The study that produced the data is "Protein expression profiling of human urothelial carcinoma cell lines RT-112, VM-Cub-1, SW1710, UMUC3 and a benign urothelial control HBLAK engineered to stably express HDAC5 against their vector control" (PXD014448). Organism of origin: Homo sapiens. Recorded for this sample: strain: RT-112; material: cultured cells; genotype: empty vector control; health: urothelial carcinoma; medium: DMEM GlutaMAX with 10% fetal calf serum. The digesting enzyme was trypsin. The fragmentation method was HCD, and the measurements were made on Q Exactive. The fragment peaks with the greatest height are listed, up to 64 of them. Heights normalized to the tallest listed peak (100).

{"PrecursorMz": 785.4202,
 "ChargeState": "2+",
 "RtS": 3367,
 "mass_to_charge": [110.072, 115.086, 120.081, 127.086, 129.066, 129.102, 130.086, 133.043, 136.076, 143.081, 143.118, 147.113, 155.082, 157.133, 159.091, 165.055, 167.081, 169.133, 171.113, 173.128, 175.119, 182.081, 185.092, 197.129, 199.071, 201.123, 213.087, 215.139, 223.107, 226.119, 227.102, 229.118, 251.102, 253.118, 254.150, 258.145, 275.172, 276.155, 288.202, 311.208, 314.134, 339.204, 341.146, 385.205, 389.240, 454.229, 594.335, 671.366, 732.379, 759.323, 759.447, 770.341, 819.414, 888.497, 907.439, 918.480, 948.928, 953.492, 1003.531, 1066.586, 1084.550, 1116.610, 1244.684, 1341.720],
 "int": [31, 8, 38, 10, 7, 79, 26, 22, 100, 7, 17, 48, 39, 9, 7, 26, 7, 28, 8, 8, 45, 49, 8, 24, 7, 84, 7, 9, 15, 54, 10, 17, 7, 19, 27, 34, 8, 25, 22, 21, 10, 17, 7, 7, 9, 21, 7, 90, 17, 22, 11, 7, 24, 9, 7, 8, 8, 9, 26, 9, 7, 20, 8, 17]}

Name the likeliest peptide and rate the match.
DLPGALDEKELIEK (very high, 99%)

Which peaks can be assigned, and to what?
129.10 is y1-18 | 130.09 is y1-17 | 147.11 is y1 | 201.12 is a2 | 226.12 is internal-PGA | 229.12 is b2 | 258.15 is y2-18 | 276.16 is y2 | 339.20 is internal-LPGA | 389.24 is y3 | 454.23 is b5 | 594.34 is y10^2 | 671.37 is y12^2 | 888.50 is y7 | 1003.53 is y8 | 1116.61 is y9 | 1244.68 is y11 | 1341.72 is y12